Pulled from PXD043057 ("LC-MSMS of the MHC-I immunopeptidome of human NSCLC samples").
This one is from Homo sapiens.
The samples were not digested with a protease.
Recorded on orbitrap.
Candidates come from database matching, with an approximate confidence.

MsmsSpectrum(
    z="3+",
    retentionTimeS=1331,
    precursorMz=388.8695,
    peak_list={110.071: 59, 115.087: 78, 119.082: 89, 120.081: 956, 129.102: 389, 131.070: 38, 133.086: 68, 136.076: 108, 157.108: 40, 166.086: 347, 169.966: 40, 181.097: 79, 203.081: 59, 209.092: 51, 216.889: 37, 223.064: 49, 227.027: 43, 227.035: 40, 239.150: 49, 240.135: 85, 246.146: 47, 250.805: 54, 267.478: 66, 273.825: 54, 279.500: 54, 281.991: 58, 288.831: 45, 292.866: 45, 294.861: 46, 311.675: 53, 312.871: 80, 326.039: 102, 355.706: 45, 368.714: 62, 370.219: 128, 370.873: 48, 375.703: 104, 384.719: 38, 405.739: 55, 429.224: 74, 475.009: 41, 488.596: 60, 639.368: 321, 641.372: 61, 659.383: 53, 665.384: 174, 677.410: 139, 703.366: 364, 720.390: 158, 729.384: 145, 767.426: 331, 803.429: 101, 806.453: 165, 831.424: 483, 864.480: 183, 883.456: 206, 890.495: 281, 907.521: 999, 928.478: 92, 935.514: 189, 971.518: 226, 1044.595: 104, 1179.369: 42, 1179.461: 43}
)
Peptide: RM(+15.99)KRDQPAF
Reliability: probable, 95%
Mods: oxidation on M2
Molecular formula: C49H81N17O14S
Monoisotopic mass: 1163.5870 Da
Error: -0.2 ppm
Bonds covered: 4 of 8
Order not fixed by the main ion series: R1-D5
Assigned peaks: imm(F) (120.081) | y1 (166.086) | b5-CH4SO (639.368) | b5 (703.366) | b6-CH4SO (767.426) | a6 (803.429) | b6 (831.424) | b7-CH4SO (864.480) | b7 (928.478) | b8-CH4SO (935.514)